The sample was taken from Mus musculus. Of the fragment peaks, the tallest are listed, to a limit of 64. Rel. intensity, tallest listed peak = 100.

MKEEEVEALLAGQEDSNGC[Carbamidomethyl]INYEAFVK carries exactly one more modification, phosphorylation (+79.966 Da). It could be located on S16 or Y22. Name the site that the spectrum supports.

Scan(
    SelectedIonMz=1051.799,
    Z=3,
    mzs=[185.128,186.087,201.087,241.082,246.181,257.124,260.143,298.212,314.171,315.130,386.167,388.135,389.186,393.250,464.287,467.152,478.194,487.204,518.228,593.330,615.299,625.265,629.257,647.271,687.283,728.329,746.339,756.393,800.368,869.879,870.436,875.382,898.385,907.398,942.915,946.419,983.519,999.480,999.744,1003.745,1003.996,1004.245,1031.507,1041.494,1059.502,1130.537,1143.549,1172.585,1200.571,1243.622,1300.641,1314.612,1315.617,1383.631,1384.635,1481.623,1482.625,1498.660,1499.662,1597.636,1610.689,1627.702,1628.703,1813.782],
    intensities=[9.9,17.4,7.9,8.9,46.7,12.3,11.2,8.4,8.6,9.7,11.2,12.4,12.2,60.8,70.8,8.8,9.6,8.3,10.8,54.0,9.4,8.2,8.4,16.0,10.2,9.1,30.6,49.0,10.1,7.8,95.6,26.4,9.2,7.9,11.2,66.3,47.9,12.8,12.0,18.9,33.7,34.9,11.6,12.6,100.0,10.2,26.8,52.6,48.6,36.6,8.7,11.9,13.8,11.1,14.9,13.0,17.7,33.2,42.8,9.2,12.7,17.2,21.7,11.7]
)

The assignment to S16 agrees with y6 at 756.393, y7 at 870.436 and y10 at 1200.571, while the assignment to Y22 does not. S16 is the site: MKEEEVEALLAGQEDS[Phospho]NGC[Carbamidomethyl]INYEAFVK.

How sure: 99%
Assignments:
m/z 246.181: y2
m/z 393.250: y3
m/z 464.287: y4
m/z 593.330: y5
m/z 756.393: y6
m/z 870.436: y7
m/z 983.519: y8
m/z 1143.549: y9
m/z 1200.571: y10
m/z 1314.612: y11
m/z 1481.623: y12
m/z 260.143: b2
m/z 389.186: b3
m/z 518.228: b4
m/z 647.271: b5
m/z 746.339: b6
m/z 875.382: b7
m/z 946.419: b8
m/z 1059.502: b9
m/z 1172.585: b10
m/z 1243.622: b11
m/z 1300.641: b12
m/z 1383.631: y12-H3PO4
m/z 1498.660: y13-H3PO4
m/z 1627.702: y14-H3PO4
m/z 629.257: b5-H2O
m/z 315.130: b5-H2O++
m/z 728.329: b6-H2O
m/z 1041.494: b9-H2O
m/z 1031.507: a9
m/z 185.128: int(AL)
m/z 186.087: int(GQ)
m/z 201.087: int(EA)
m/z 257.124: int(AGQ)
m/z 298.212: int(ALL)
m/z 314.171: int(EAL)
m/z 386.167: int(AGQE)
m/z 388.135: int(EEE)
m/z 478.194: int(NYEA)
m/z 487.204: int(EEEV)
m/z 1315.617: y11 iso1
m/z 1384.635: y12-H3PO4 iso1
m/z 1482.625: y12 iso1
m/z 1499.662: y13-H3PO4 iso1
m/z 1628.703: y14-H3PO4 iso1